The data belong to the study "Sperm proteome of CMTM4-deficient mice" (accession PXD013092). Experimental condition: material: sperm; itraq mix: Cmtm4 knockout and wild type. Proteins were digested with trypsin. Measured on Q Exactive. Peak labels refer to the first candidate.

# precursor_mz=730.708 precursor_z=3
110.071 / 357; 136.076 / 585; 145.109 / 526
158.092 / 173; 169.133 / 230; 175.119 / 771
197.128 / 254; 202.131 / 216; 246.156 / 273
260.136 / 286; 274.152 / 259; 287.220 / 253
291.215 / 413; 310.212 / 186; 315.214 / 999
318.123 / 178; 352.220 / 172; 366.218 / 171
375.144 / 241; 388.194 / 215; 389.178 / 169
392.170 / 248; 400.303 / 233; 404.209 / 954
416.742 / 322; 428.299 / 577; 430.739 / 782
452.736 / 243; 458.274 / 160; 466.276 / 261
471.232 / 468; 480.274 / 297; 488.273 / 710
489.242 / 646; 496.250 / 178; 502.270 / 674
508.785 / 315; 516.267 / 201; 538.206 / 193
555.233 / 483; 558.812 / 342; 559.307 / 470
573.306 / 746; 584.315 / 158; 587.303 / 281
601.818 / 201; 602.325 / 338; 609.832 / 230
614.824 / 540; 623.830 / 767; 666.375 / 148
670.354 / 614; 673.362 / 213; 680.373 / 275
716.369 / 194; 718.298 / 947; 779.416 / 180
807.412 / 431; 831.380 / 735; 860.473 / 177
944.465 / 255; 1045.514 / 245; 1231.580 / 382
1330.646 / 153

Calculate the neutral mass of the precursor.
The value is 2189.102 Da, the product of (m/z − 1.00728) and 3.

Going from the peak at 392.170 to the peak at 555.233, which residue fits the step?
Here the gap is 163.063, a match for tyrosine (Y) with its residue mass of 163.063.

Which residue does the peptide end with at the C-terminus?
Arginine, R.

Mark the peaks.
136.076 is imm(Y), 145.109 is cleaved tag, 158.092 is y1-NH3, 175.119 is y1, 246.156 is a1, 274.152 is b1, 318.123 is y2-NH3, 366.218 is b4²⁺, 375.144 is y3-NH3, 392.170 is y3, 430.739 is b5²⁺, 480.274 is b6²⁺, 508.785 is b7²⁺, 538.206 is y4-NH3, 555.233 is y4, 573.306 is b8²⁺, 614.824 is b9-H2O²⁺, 623.830 is b9²⁺, 680.373 is b10²⁺, 718.298 is y5, 831.380 is y6, 860.473 is b5, 944.465 is y7, 1045.514 is y8, 1231.580 is y10, 1330.646 is y11

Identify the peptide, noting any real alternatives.
[iTRAQ4plex]-EQGK[iTRAQ4plex]EVGETLLYYGC[Carbamidomethyl]R [near certain]

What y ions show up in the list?
y1, y3, y4, y5, y6, y7, y8, y10 and y11.